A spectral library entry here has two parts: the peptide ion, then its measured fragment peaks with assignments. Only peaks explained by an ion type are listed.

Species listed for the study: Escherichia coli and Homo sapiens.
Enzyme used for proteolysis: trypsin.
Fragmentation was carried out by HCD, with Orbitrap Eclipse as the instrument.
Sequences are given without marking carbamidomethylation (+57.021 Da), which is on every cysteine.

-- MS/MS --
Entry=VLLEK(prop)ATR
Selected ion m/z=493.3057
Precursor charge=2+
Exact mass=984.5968
m/e       int       ion
-----------------------------
84.04     20        Imm-E-H2O
86.10     100       Imm-L/I
175.12    27        y1
185.16    59        a2
213.16    36        b2
347.20    9         y3
387.23    12        y6++
531.33    22        y4
660.37    36        y5
773.45    90        y6
886.53    11        y7
Confidence: 90%

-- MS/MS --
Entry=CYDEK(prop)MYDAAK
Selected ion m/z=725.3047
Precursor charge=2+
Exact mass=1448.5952
m/e       int       ion
-----------------------------
129.10    17        y1-H2O
130.09    9         y1-NH3
133.04    20        a1
136.08    18        Imm-Y
147.11    13        y1
201.12    13        y2-NH3
218.15    12        y2
289.19    17        y3
296.11    100       a2
324.10    14        b2
404.21    17        y4
429.20    19        DEK(prop) internal
439.13    19        b3
567.28    25        y5
698.32    27        y6
882.44    18        y7
1011.48   16        y8
1126.51   54        y9
Confidence: 90%

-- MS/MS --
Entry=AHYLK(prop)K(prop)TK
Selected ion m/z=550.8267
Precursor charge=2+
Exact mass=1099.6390
m/e       int       ion
-----------------------------
84.08     62        Imm-K-NH3
86.10     28        Imm-L/I
110.07    20        Imm-H
129.10    82        y1-H2O
130.09    27        y1-NH3
147.11    50        y1
181.11    26        a2
209.10    100       b2
248.16    33        y2
372.17    23        b3
432.28    15        y3
515.31    31        y7++
616.40    21        y4
729.48    26        y5
892.55    65        y6
Confidence: 90%

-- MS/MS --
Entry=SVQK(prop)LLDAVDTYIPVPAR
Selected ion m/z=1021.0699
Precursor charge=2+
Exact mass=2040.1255
m/e       int       ion
-----------------------------
136.08    12        Imm-Y
159.11    10        a2
175.12    19        y1
211.14    9         IP internal
227.18    15        LL internal
228.13    10        VQ internal
313.19    20        QK(prop) internal
315.17    12        b3
326.18    12        y3-NH3
343.21    48        y3
426.27    14        QK(prop)L internal
481.28    8         b4-H2O
499.29    38        b4
539.33    100       y5
594.36    8         b5-H2O
612.37    14        b5
652.41    17        y6
916.53    37        y8
1031.55   34        y9
1130.62   30        y10
1201.66   39        y11
1316.69   71        y12
1429.77   69        y13
1542.85   39        y14
1726.97   9         y15
Confidence: 90%